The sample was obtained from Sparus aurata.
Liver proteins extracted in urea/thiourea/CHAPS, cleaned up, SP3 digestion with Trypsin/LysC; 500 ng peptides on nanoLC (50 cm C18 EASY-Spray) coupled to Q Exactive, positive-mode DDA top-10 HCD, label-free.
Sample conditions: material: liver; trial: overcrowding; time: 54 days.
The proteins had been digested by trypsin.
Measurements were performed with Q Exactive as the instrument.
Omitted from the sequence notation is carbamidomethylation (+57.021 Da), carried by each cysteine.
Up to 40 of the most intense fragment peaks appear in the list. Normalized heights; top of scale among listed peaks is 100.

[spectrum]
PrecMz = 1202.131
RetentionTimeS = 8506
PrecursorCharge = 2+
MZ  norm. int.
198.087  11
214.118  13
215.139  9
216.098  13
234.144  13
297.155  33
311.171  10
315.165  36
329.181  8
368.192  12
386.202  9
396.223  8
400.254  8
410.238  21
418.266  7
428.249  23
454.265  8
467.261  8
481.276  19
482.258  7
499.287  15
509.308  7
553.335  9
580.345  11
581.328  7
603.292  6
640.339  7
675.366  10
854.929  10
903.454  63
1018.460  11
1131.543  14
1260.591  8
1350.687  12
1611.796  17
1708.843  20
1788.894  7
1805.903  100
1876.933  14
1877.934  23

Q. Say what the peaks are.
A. 234.144 [y2 +SK]; 418.266 [y4 +AL]; 675.366 [y6 +EQ]; 1350.687 [y12]; 1611.796 [y15 +GGF]; 1708.843 [y16 +P]; 854.929 [y16++]; 1805.903 [y17 +P]; 903.454 [y17++]; 1876.933 [y18 +A]; 214.118 [b2 +VN]; 315.165 [b3 +T]; 428.249 [b4 +I]; 400.254 [y4-H2O]; 297.155 [b3-H2O]; 410.238 [b4-H2O]; 509.308 [b5-H2O]; 580.345 [b6-H2O]; 581.328 [b6-NH3]; 198.087 [NT-H2O internal]; 215.139 [TI internal]; 216.098 [NT internal]; 311.171 [NTI-H2O internal]; 329.181 [NTI internal]; 603.292 [PPGGFF internal]; 1877.934 [y18 iso1]

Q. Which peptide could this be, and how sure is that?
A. VNTIVAPPGGFFTNAEIEQALSK
P(correct): 0.99

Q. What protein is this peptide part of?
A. Alanine--glyoxylate aminotransferase (AGXT, A0A671VS72), residues 151 to 173.

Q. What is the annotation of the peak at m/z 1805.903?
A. That's y17 at m/z 1805.903, in other words the last 17 residues (PPGGFFTNAEIEQALSK), charge 1+.

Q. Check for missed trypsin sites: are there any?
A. No missed sites.

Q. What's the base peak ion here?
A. The m/z 1805.903 peak is y17, meaning the last 17 residues (PPGGFFTNAEIEQALSK), charge 1+.